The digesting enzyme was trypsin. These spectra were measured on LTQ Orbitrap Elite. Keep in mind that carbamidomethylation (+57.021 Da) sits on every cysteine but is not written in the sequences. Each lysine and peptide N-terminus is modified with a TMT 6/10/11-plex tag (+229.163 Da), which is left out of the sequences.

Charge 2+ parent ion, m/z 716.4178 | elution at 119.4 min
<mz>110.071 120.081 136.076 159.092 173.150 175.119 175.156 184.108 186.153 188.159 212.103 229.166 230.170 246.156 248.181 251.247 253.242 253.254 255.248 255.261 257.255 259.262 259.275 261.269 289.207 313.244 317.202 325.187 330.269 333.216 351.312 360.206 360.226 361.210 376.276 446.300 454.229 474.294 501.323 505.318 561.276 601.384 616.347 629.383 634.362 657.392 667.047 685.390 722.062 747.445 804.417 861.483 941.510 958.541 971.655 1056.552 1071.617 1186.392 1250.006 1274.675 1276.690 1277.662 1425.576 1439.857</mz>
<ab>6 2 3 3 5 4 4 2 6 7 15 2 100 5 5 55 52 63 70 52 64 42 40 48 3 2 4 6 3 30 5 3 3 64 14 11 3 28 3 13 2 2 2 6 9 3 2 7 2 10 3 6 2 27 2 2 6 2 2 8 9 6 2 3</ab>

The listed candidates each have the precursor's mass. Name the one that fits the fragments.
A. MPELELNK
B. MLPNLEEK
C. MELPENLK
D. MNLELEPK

Option B: MLPNLEEK. Matching the b and y ions to the spectrum gives 4 for A, 11 for B, 4 for C and 4 for D.

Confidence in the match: confident, 99%
Peak labels:
mz,ion
376.276,y1
505.318,y2
634.362,y3
747.445,y4
861.483,y5
958.541,y6
1071.617,y7
361.210,b1
474.294,b2
685.390,b4
1056.552,b7
616.347,y3-H2O
941.510,y6-NH3
333.216,a1
446.300,a2
657.392,a4
325.187,int(LPN)
454.229,int(PNLE)
230.170,cleaved tag